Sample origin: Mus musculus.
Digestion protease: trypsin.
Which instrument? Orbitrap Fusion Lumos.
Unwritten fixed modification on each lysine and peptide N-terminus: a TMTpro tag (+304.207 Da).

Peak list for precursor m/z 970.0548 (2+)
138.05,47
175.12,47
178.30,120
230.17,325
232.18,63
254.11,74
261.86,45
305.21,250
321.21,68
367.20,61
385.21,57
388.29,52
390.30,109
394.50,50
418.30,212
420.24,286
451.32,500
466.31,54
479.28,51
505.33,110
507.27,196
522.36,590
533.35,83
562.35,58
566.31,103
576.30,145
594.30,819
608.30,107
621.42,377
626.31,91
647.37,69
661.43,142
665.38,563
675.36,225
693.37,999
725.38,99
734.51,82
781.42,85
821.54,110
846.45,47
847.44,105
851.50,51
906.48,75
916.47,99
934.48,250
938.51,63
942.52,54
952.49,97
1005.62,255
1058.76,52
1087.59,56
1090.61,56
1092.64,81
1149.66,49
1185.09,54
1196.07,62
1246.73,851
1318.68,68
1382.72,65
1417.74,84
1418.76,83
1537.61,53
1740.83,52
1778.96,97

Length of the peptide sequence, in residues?
Number of residues: 14.

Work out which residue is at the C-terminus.
Residue: lysine (K).

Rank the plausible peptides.
DSSVPGSPSSIVAK
Reliability: confident

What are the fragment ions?
y1: 451.32
y2: 522.36
y3: 621.42
y4: 734.51
y5: 821.54
y7: 1005.62
y10: 1246.73
b1: 420.24
b2: 507.27
b3: 594.30
b4: 693.37
b6: 847.44
b7: 934.48
b11: 1318.68
b12: 1417.74
y2-NH3: 505.33
b3-H2O: 576.30
b4-H2O: 675.36
b7-H2O: 916.47
a2: 479.28
a3: 566.31
a4: 665.38
a7: 906.48
int(PSSI): 385.21
tag ion: 305.21

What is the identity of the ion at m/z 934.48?
The peak at m/z 934.48 is b7: the first 7 residues (DSSVPGS), charge 1+.

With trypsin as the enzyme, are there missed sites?
No site was missed.

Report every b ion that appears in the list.
b1, b2, b3, b4, b6, b7, b11 and b12.

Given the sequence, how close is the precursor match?
Since the calculated m/z is 970.0532, the error works out to +1.6 ppm.